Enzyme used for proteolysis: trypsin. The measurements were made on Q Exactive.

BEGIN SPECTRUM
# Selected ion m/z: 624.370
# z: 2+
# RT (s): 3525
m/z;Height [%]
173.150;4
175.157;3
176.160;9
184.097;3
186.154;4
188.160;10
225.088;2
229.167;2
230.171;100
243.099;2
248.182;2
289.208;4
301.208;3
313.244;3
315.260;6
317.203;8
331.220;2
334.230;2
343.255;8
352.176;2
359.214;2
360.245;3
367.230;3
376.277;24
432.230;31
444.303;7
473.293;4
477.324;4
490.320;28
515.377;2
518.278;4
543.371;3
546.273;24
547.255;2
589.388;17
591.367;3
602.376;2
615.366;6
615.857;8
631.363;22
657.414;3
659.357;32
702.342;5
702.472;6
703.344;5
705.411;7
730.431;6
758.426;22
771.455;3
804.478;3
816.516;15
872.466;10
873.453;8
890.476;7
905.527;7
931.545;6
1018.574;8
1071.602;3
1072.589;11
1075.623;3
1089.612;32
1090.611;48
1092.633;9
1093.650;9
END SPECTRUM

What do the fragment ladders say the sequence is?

The precursor's neutral mass is 1246.725 Da, given m/z 624.370 and charge 2+.

From the C-terminus, the y series, with water plus one proton (19.018) as its origin:
y1 376.277: +357.259 = K(+229.16)
y2 490.320: +114.043 = N
y3 589.388: +99.068 = V
y4 702.472: +113.084 = L/I
y5 816.516: +114.044 = N
y6 931.545: +115.029 = D
The last y ion falls 316.19 short of MH+, which corresponds to S with the terminal +229.16

b-ion ladder, read starting at the N-terminus, from a single proton (1.007):
b1 317.203: +316.196 = S with the terminal +229.16
b2 432.230: +115.027 = D
b3 546.273: +114.043 = N
b4 659.357: +113.084 = L/I
b5 758.426: +99.069 = V
b6 872.466: +114.040 = N
Delta (MH+ - H2O - last b): 357.26 = K(+229.16)

So the match is [TMT6plex]-SDNLVNK[TMT6plex], and its mass works out to 1246.729 Da. The steps do not tell L from I, so the letters chosen there are not shown by the ladders.

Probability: 99%
Assigned peaks: 376.277 (y1 +K[TMT6plex]); 490.320 (y2 +N); 589.388 (y3 +V); 702.472 (y4 +L); 816.516 (y5 +N); 931.545 (y6 +D); 317.203 (b1 +[TMT6plex]-S); 432.230 (b2 +D); 546.273 (b3 +N); 659.357 (b4 +L); 758.426 (b5 +V); 872.466 (b6 +N); 473.293 (y2-17); 289.208 (a1); 518.278 (a3); 631.363 (a4); 730.431 (a5); 615.366 (p-18(2+)); 615.857 (p-17(2+)); 230.171 (tag ion)